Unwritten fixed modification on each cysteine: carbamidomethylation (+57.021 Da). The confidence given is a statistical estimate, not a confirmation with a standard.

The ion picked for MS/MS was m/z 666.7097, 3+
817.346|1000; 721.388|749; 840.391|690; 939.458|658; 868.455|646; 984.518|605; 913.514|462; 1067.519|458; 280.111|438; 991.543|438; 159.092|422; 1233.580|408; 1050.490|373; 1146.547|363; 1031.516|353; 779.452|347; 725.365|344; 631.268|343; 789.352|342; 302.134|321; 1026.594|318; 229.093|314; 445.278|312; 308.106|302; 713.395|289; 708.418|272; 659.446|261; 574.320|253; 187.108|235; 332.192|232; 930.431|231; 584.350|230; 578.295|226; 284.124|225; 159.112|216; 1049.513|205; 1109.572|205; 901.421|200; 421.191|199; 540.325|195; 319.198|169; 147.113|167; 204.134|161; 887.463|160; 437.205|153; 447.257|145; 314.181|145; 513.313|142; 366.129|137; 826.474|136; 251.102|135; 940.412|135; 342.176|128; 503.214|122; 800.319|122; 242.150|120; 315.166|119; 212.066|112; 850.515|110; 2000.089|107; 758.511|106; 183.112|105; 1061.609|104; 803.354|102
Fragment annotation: y1+ +K = 147.113 | y6+ = 659.446 | y7+ +V = 758.511 | y8++ +M = 445.278 | y10+ +GD = 1061.609 | b4+ = 540.325 | b5++ +P = 319.198 | b6+ +A = 708.418 | b7+ +A = 779.452 | b11+ = 1109.572 | y15-NH3++ = 721.388
Putative peptide: (carb)-LNRLPAAASGDMVLATVKK
Probability correct: 55%
Not ruled out: another sequence or form, probability 45%

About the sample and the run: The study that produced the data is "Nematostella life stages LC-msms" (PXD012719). Taxonomy: Nematostella vectensis. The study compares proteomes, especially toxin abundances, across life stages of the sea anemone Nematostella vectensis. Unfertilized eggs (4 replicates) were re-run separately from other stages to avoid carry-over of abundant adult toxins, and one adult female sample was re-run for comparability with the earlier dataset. Cleavage enzyme: trypsin. Note that the instrument was Q Exactive. The software merged each recognised isotope cluster into one peak at charge 1.